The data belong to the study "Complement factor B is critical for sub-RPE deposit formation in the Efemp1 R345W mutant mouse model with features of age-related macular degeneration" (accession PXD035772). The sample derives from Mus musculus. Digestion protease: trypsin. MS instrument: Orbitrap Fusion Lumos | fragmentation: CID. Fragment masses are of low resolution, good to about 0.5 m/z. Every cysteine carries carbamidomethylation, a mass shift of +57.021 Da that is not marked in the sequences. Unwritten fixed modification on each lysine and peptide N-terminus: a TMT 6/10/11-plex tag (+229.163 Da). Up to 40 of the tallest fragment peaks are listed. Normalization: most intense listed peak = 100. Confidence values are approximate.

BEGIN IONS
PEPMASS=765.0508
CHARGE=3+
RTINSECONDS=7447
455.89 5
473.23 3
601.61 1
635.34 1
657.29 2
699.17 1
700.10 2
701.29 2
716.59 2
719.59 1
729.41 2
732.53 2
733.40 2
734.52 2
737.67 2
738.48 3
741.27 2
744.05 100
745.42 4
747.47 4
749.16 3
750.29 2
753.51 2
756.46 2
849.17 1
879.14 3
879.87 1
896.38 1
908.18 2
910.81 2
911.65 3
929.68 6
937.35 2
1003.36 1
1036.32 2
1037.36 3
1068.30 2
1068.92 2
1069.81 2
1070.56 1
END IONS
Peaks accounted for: 455.89 y4(2+), 473.23 b3, 732.53 y3-H2O
Peptide call: GADIM(ox)YTGTLDCW(diox)RK
Probability correct: 0.35
Measured neutral mass: 2292.131 Da